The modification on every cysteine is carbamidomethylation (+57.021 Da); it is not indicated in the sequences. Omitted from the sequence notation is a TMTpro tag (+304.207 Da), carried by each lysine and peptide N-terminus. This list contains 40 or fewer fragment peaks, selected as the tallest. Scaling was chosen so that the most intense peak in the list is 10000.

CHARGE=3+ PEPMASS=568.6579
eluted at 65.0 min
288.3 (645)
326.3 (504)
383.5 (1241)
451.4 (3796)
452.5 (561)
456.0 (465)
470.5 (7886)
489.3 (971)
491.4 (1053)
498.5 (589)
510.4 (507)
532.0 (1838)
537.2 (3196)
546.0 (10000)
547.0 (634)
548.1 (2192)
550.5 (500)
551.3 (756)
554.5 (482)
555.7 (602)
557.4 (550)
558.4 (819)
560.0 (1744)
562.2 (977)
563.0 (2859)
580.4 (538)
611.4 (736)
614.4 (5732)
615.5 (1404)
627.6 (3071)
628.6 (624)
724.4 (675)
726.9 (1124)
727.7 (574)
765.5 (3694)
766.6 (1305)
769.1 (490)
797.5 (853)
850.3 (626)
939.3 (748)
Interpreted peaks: y1 (451.4); y2 (614.4); y5^2+ (470.5); b2 (580.4); b4 (765.5); b4^2+ (383.5); b6^2+ (489.3); b7^2+ (546.0); b8^2+ (627.6); y2 M+1 (615.5); b4 M+1 (766.6)
Match: FQGQPDIYK
ID confidence: 99%
Also possible: none
Modified residues: only the fixed ones; Elemental formula: C67[13C]14H124N14[15N]4O21; Monoisotopic mass: 1702.9540 Da; Matched intensity: 59%; Backbone bonds with an ion: 5 of 8; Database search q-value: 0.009

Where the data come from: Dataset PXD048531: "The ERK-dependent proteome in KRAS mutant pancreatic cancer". Sampled organism(s): Homo sapiens. Sample conditions: material: cultured cells; health: pancreatic ductal adenocarcinoma (KRAS mutant); extract: total peptides (global proteome); multiplexed conditions: SCH772984 1 uM vs vehicle (DMSO), 1 h and 24 h; fraction: 8. Digestion of the proteins employed trypsin. The measurements used Orbitrap Fusion Lumos as the mass spectrometer and CID for fragmentation. Expect fragment mass errors of up to 0.5 m/z.